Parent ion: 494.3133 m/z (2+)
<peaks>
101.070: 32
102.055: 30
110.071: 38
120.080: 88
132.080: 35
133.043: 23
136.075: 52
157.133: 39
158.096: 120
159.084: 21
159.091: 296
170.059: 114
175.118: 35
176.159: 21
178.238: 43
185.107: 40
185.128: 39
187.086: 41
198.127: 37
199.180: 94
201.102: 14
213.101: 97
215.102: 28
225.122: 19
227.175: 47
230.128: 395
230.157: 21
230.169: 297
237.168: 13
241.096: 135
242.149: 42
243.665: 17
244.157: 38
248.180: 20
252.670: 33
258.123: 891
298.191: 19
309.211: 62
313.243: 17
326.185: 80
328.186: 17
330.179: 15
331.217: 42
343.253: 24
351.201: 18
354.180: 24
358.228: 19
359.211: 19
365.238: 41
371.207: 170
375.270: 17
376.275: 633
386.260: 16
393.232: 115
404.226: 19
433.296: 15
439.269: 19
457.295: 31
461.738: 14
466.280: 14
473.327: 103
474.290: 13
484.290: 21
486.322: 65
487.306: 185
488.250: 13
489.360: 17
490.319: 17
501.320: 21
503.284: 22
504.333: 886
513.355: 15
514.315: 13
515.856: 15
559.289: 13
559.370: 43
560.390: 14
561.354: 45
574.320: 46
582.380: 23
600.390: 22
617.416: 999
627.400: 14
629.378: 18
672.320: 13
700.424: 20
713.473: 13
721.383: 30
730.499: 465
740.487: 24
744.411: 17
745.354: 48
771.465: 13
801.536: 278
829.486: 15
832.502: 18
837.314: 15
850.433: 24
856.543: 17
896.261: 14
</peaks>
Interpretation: WALIAGK[TMT6plex] [low] / WAILAGK[TMT6plex] [low]
The I/L forms fit the peaks equally well.
Precursor neutral mass: 986.612 Da
Explained peaks, assuming the first: 157.133 is int. AL-CO | 159.091 is immonium W | 185.128 is int. AL | 199.180 is int. LI-CO | 227.175 is int. LI | 230.128 is a2 | 230.169 is tag ion | 242.149 is int. IAG | 258.123 is b2 | 309.211 is y4 2+ | 371.207 is b3 | 376.275 is y1 | 433.296 is y2 | 466.280 is b4-H2O | 484.290 is b4 | 486.322 is y3-H2O | 487.306 is y3-NH3 | 504.333 is y3 | 600.390 is y4-NH3 | 617.416 is y4 | 713.473 is y5-NH3 | 730.499 is y5 | 801.536 is y6

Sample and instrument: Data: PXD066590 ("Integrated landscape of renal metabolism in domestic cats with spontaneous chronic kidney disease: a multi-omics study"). Sample origin: Felis catus. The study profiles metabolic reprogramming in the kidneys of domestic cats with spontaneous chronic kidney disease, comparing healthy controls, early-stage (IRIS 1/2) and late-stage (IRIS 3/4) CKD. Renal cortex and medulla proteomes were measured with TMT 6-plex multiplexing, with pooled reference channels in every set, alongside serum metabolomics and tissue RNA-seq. The sample: material: kidney cortex. Enzyme used for proteolysis: trypsin. What were the spectra measured on? Orbitrap Fusion Lumos.